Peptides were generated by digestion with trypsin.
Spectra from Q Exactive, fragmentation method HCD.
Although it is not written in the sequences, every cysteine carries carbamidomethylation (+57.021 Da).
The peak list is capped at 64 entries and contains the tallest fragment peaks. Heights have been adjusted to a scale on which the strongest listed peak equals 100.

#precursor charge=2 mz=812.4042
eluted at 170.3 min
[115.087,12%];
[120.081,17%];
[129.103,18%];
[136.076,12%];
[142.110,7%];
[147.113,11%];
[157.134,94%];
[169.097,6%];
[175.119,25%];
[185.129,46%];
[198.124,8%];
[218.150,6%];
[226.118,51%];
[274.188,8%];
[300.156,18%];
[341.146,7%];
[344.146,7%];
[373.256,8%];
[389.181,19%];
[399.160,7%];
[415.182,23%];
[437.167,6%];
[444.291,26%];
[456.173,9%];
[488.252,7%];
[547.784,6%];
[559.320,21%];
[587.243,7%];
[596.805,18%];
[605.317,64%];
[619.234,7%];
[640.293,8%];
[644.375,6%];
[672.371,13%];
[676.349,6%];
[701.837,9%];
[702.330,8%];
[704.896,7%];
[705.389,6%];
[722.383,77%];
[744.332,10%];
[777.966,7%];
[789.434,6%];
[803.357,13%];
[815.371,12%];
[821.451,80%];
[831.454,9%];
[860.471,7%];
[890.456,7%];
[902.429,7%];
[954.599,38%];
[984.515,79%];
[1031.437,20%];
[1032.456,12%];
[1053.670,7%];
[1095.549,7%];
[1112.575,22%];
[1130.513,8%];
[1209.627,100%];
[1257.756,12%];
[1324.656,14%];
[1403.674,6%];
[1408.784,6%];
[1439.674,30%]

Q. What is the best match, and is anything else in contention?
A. AIDDPQYVYDAVVR (0.99)

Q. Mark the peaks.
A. y10 1209.627, a2 157.134, y7 821.451, y8 984.515, y6 722.383, y10++ 605.317, int. PQ 226.118, b2 185.129, y12 1439.674, y4 444.291, y1 175.119, b4 415.182, y9 1112.575, y5 559.320, int. PQY 389.181, y10-NH3++ 596.805, b3 300.156, y11 1324.656, b7 803.357, Y immonium 136.076, int. DDPQ 456.173, y2 274.188, int. PQ-CO 198.124, y3 373.256, b6 640.293, y9-NH3 1095.549, int. IDD 344.146, int. PQYV 488.252, b8 902.429, int. DPQ 341.146, y9-H2O++ 547.784

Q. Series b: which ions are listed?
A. b2, b3, b4, b6, b7 and b8.

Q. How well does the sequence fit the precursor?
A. The calculated m/z comes out at 812.4043, for an error of -0.1 ppm.